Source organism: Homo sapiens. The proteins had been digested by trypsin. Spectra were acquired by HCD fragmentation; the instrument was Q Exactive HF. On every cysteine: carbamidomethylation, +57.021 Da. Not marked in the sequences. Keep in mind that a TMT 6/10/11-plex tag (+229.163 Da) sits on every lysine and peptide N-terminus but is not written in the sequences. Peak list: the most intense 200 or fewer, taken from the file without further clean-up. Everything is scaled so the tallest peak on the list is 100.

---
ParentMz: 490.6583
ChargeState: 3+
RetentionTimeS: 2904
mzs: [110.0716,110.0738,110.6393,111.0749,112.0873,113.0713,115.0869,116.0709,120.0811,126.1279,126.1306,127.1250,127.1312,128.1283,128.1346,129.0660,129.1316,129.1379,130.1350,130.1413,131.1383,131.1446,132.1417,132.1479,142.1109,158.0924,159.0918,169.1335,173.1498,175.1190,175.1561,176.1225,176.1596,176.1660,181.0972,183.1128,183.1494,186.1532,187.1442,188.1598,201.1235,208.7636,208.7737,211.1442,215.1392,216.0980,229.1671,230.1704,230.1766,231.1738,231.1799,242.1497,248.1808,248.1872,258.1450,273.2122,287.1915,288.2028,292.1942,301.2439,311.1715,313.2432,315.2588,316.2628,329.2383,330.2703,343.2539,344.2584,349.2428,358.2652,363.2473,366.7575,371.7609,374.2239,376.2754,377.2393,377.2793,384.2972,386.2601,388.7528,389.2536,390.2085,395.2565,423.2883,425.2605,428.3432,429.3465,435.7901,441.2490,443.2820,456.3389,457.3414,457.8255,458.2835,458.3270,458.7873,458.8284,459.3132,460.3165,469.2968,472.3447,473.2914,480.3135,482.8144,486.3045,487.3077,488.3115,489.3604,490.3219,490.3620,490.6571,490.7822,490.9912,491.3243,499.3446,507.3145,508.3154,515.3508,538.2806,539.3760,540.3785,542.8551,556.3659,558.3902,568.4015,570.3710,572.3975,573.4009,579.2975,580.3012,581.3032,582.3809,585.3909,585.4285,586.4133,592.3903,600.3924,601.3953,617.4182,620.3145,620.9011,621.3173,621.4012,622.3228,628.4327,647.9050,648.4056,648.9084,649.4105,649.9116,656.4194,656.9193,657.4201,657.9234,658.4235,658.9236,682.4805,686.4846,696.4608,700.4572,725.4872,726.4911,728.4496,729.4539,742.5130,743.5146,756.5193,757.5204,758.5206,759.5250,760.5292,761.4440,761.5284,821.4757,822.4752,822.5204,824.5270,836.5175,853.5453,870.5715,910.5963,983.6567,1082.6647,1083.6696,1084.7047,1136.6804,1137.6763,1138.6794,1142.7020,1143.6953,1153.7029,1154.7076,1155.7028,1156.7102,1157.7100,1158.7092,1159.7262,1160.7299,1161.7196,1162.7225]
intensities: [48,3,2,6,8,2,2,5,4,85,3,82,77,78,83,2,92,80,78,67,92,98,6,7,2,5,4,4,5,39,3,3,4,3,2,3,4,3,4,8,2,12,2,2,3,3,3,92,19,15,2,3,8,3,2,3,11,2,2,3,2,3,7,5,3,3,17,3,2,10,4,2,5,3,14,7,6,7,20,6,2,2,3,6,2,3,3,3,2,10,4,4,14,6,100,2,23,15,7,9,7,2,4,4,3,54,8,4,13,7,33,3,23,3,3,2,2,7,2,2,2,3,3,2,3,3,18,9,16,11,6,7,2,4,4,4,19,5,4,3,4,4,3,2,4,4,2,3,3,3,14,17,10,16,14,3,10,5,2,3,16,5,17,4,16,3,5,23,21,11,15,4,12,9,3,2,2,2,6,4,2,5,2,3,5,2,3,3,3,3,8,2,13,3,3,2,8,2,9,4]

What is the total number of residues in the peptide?
Length: 9 residues.

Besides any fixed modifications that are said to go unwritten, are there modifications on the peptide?
None to report.

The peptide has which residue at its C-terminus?
That is arginine (R).

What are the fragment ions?
175.1190 -> y1, 742.5130 -> y4, 371.7609 -> y4(2+), 870.5715 -> y5, 435.7901 -> y5(2+), 983.6567 -> y6, 1084.7047 -> y7, 542.8551 -> y7(2+), 592.3903 -> y8(2+), 287.1915 -> b1, 386.2601 -> b2, 487.3077 -> b3, 600.3924 -> b4, 728.4496 -> b5, 158.0924 -> y1-17, 515.3508 -> y2-17, 628.4327 -> y3-17, 725.4872 -> y4-17, 363.2473 -> y4-17(2+), 853.5453 -> y5-17, 469.2968 -> b3-18, 582.3809 -> b4-18, 358.2652 -> a2, 459.3132 -> a3, 572.3975 -> a4, 700.4572 -> a5, 490.6571 -> prec(3+), 568.4015 -> int(PLK), 696.4608 -> int(QPLK), 112.0873 -> immonium R-17, 230.1704 -> intact tag, 126.1279 -> reporter ion, 126.1306 -> reporter ion, 127.1250 -> reporter ion, 127.1312 -> reporter ion, 128.1283 -> reporter ion, 128.1346 -> reporter ion, 129.1316 -> reporter ion, 129.1379 -> reporter ion, 130.1350 -> reporter ion, 130.1413 -> reporter ion, 131.1383 -> reporter ion, 131.1446 -> reporter ion, 132.1417 -> reporter ion 13C, 132.1479 -> reporter ion 13C, 176.1225 -> y1 13C, 231.1738 -> intact tag 13C, 460.3165 -> a3 13C, 488.3115 -> b3 13C, 490.9912 -> prec(3+) 13C, 491.3243 -> prec(3+) 13C2, 573.4009 -> a4 13C, 601.3953 -> b4 13C, 726.4911 -> y4-17 13C, 729.4539 -> b5 13C, 743.5146 -> y4 13C

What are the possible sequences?
1) GVTIQPLKR - firm, 99%

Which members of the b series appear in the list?
b1, b2, b3, b4 and b5.